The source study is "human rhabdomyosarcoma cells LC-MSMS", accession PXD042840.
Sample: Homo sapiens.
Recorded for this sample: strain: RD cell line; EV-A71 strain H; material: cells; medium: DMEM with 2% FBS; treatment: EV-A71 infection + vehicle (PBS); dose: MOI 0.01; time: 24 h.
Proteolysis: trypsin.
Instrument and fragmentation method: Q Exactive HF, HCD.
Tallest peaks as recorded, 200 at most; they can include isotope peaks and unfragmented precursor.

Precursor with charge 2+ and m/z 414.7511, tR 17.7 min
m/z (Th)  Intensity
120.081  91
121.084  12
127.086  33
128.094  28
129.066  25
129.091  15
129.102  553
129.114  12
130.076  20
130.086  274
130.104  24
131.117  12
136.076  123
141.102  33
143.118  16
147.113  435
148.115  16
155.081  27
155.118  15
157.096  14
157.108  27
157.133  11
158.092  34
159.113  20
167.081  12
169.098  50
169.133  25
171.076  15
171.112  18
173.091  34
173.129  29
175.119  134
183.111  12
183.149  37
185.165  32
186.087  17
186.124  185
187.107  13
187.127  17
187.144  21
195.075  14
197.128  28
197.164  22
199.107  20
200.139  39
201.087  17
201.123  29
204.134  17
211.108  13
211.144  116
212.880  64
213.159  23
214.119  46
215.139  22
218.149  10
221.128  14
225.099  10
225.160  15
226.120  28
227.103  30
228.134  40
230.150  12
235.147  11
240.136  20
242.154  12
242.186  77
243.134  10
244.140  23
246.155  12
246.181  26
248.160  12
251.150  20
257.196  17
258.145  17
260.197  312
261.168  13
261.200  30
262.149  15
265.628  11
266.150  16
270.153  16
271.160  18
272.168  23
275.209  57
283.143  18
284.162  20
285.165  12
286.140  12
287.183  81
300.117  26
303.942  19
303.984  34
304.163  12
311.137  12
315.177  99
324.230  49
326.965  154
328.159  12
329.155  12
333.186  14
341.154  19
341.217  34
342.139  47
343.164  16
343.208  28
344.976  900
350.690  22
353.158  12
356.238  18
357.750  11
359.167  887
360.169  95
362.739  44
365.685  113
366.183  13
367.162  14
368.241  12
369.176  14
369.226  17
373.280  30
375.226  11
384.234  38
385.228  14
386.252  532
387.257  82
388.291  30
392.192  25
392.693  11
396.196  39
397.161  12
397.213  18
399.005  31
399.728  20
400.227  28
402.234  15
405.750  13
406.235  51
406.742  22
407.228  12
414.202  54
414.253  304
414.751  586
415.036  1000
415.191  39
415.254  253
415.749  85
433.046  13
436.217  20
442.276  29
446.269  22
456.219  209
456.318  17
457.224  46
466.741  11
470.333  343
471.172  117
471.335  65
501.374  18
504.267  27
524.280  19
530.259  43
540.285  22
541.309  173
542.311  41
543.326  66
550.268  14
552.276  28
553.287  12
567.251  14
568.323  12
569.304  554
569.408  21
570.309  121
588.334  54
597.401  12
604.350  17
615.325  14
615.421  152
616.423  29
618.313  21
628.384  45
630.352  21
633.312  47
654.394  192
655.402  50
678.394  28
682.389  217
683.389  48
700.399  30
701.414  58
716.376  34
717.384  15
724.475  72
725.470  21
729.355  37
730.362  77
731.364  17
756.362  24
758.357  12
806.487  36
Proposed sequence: RSDPLLK
Confidence: 99%
Elemental formula: C36H65N11O11 | Calculated monoisotopic mass: 827.4865 Da | Bonds covered: 5 of 6 | From protein: Protocadherin gamma-C3 (PCDHGC3, Q9UN70) | Position in protein: 768-774 | Measured neutral mass: 827.488 Da | Order not shown by the fragments: R1-S2
Ion assignments: b(3) at 359.167; p 2+ at 414.751; b(5) at 569.304; y(1)-H2O at 129.102; y(1) at 147.113; y(4) at 470.333; y(2) at 260.197; y(1)-NH3 at 130.086; p 2+ M+1 at 415.254; b(6) at 682.389; b(4) at 456.219; a(6) at 654.394; a(5) at 541.309; b(5) M+1 at 570.309; b(3) M+1 at 360.169; y(2)-H2O at 242.186; y(4) M+1 at 471.335; p-NH3 2+ at 406.235; a(6) M+1 at 655.402; internal-PLL at 324.230; b(6) M+1 at 683.389; b(3)-NH3 at 342.139; b(4) M+1 at 457.224; a(5) M+1 at 542.311; y(3) at 373.280; y(2) M+1 at 261.200; b(5)-NH3 at 552.276; internal-SDP at 300.117; b(2) at 244.140; b(3)-H2O at 341.154; y(1) M+1 at 148.115; b(6)-NH3 2+ at 333.186; a(1) at 129.114
Probable second peptide in the scan: VPEEDLK (2+), giving b(2) at 197.128; y(3) at 375.226; y(4) at 504.267; y(5) at 633.312; y(6) at 730.362